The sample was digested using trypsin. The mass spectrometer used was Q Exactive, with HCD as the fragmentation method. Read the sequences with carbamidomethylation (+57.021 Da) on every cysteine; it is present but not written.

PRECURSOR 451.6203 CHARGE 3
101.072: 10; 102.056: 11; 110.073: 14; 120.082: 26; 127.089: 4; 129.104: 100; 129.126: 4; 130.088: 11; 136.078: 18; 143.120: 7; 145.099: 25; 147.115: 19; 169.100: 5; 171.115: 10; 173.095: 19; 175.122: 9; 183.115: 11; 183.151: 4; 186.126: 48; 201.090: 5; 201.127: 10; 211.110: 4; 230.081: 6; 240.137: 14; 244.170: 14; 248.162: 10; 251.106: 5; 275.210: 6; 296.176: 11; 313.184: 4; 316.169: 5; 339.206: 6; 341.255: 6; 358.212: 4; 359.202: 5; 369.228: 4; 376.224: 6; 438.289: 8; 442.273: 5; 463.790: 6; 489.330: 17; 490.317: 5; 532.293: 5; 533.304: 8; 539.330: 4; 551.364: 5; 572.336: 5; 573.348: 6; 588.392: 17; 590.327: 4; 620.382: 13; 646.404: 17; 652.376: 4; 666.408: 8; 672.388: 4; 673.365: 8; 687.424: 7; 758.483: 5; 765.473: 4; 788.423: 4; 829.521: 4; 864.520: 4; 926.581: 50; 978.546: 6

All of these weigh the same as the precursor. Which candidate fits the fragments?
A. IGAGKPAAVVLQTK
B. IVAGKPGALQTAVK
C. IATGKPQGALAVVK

It's A: IGAGKPAAVVLQTK.

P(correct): 99%
Matched peaks: 129.104 y1-H2O; 926.581 y9; 147.115 y1; 240.137 PAA internal; 620.382 y13^2; 130.088 y1-NH3; 248.162 y2; 171.115 b2; 101.072 imm. Q; 666.408 b8; 143.120 a2; 463.790 y9^2; 339.206 PAAV internal; 376.224 y3; 758.483 y7; 442.273 VLQT internal; 359.202 y3-NH3; 551.364 PAAVVL internal; 829.521 y8; 765.473 b9; 358.212 y3-H2O